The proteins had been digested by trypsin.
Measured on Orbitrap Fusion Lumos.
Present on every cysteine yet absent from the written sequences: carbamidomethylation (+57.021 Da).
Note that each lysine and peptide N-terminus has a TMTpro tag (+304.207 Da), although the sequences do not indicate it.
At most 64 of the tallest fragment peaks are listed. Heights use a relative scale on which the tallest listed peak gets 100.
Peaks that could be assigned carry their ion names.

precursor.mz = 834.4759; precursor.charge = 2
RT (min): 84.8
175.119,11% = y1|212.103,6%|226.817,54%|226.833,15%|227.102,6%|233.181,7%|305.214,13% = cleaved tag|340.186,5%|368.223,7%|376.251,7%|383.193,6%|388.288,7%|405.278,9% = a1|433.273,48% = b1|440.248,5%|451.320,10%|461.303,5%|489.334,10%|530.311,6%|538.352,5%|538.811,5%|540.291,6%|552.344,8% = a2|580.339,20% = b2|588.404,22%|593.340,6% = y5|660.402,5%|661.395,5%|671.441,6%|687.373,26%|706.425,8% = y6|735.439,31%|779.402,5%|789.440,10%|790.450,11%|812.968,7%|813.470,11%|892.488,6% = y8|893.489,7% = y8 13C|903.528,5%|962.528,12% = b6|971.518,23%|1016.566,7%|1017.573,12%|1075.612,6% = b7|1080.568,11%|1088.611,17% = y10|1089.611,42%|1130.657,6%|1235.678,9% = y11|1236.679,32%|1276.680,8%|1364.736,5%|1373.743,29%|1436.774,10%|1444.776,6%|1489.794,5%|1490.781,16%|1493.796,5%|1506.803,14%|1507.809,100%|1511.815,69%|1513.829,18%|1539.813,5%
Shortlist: {"QFPVGEIYALAR": "99%"}
Mods: only the fixed ones
Chemical formula: C72[13C]7H123N17[15N]2O20
Calculated mass: 1666.9367 Da
Precursor mass error: +0.3 ppm
Measured neutral mass: 1666.937 Da
Order not shown by the fragments: P3-V4, G5-E6, Y8-A11